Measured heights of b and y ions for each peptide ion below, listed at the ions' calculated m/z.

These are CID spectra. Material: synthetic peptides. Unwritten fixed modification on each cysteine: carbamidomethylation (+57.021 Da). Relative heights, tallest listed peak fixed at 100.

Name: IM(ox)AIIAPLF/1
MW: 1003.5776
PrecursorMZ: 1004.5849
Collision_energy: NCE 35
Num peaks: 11
332.164 15 b3
376.223 13 y3
445.248 12 b4
447.260 20 y4
558.332 12 b5
560.344 8 y5
629.369 100 b6
673.428 1 y6
726.422 8 b7
744.465 4 y7
839.506 35 b8

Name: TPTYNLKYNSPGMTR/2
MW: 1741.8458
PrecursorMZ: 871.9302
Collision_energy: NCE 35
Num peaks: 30
276.167 3 y2
407.207 3 y3
463.219 3 b4
464.229 4 y4
527.261 3 y9++
561.281 34 y5
577.262 6 b5
583.803 3 y10++
640.320 13 b11++
648.313 25 y6
668.830 1 b12++
690.346 17 b6
722.356 43 y12++
734.350 1 b13++
762.356 38 y7
772.880 23 y13++
784.874 5 b14++
818.441 29 b7
821.406 26 y14++
925.420 100 y8
981.504 9 b8
1053.515 48 y9
1095.547 9 b9
1166.599 22 y10
1182.579 14 b10
1280.642 22 y11
1443.705 8 y12
1467.694 3 b13
1544.753 4 y13
1568.741 3 b14

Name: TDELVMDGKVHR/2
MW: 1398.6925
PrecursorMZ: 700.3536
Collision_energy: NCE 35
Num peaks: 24
217.082 5 b2
312.178 8 y2
346.124 18 b3
411.246 14 y3
421.719 4 y7++
459.209 23 b4
471.253 6 y8++
527.795 18 y9++
539.341 4 y4
558.277 15 b5
592.316 54 y10++
596.363 70 y5
613.298 1 b11++
649.830 6 y11++
689.317 2 b6
711.390 26 y6
804.344 9 b7
842.430 100 y7
941.499 48 y8
989.461 3 b9
1054.583 7 y9
1088.529 10 b10
1183.625 2 y10
1225.588 15 b11

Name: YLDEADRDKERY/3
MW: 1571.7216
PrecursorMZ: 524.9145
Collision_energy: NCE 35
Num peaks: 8
277.155 4 b2
392.182 2 b3
433.728 6 y6++
491.241 1 y7++
591.281 11 y9++
595.320 2 y4
648.794 100 y10++
705.336 12 y11++

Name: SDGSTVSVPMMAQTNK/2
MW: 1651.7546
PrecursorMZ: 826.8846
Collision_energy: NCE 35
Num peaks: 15
362.203 1 y3
448.167 1 b5
547.236 4 b6
561.299 4 y5
634.268 3 b7
692.340 2 y6
697.344 34 y13++
725.855 1 y14++
733.336 12 b8
920.433 100 y8
1019.501 10 y9
1092.470 1 b11
1106.533 35 y10
1205.602 6 y11
1306.649 2 y12

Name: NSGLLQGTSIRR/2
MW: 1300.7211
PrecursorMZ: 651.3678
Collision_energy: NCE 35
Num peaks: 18
202.082 23 b2
259.104 62 b3
331.220 8 y2
372.188 46 b4
409.236 15 y7++
444.304 8 y3
465.778 31 y8++
485.272 23 b5
522.320 23 y9++
531.336 8 y4
550.830 69 y10++
594.346 46 y11++
613.330 8 b6
632.384 23 y5
689.405 38 y6
817.464 23 y7
930.548 15 y8
1127.617 100 b11

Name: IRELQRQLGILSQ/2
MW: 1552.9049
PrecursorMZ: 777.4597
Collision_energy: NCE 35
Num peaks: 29
234.108 7 y2
270.192 7 b2
347.193 7 y3
398.743 8 b6++
399.235 12 b3
460.277 2 y4
462.772 10 b7++
512.319 7 b4
517.298 7 y5
519.314 10 b8++
547.825 18 b9++
578.346 2 y10++
604.367 17 b10++
630.382 10 y6
640.378 17 b5
642.867 2 y11++
660.909 43 b11++
704.425 100 b12++
720.918 10 y12++
758.441 8 y7
796.479 10 b6
914.542 10 y8
924.537 5 b7
1037.621 2 b8
1042.600 8 y9
1094.643 3 b9
1155.684 20 y10
1207.727 2 b10
1284.727 20 y11

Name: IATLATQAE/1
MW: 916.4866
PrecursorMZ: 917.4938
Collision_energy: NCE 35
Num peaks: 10
399.260 3 b4
448.204 7 y4
470.297 12 b5
519.241 5 y5
571.345 12 b6
632.325 12 y6
699.404 75 b7
733.373 17 y7
770.441 100 b8
804.410 8 y8

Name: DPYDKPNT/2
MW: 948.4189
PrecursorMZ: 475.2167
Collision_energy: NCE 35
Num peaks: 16
213.087 32 b2
230.132 1 y4++
234.108 2 y2
331.161 9 y3
369.177 76 y6++
376.150 42 b3
415.688 8 b7++
417.703 81 y7++
459.256 31 y4
491.177 22 b4
574.283 85 y5
619.272 9 b5
716.325 2 b6
737.346 100 y6
830.368 16 b7
834.399 3 y7